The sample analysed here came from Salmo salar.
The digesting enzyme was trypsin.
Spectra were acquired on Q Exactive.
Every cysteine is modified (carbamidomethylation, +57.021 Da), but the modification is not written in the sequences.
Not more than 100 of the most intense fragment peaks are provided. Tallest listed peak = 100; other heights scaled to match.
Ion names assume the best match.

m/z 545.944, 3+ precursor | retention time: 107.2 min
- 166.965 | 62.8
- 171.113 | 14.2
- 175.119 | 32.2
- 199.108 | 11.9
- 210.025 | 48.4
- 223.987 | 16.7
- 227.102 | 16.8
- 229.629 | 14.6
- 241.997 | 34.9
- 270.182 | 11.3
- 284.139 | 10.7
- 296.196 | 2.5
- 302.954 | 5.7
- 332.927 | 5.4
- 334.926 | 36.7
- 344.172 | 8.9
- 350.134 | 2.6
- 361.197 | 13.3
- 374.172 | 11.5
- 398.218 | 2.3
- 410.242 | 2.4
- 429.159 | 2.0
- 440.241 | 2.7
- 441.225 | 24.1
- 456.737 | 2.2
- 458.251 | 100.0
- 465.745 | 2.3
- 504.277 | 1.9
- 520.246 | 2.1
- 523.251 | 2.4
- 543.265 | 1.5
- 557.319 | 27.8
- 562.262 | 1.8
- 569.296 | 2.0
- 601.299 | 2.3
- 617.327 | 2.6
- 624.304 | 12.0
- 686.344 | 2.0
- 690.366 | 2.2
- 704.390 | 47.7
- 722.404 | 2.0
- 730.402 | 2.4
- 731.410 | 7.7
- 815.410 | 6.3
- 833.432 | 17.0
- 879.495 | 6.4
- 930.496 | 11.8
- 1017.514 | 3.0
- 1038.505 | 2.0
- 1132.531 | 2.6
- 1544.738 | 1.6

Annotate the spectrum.
y1 +R 175.119; y2 +W 361.197; y3 +P 458.251; y3^2+ 229.629; y4 +V 557.319; y5 +F 704.390; y6 +E 833.432; y7 +P 930.496; y7^2+ 465.745; y8 +S 1017.514; y9 +D 1132.531; b3 +VGL 270.182; b5 +AY 504.277; y2-NH3 344.172; y3-H2O 440.241; y3-NH3 441.225; y6-H2O 815.410; y7-H2O^2+ 456.737; b6-H2O 601.299; internal GL 171.113; internal PE-CO 199.108; internal PE 227.102; internal PW 284.139; internal AYD 350.134; internal PEF 374.172; internal DSPE 429.159

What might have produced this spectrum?
VGLAYDSPEFVPWR
Estimated probability: 0.99

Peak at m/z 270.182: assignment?
For m/z 270.182, the assignment is b3: the first 3 residues (VGL), charge 1+.

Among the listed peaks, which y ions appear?
y1, y2, y3, y4, y5, y6, y7, y8 and y9.

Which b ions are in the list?
b3 and b5.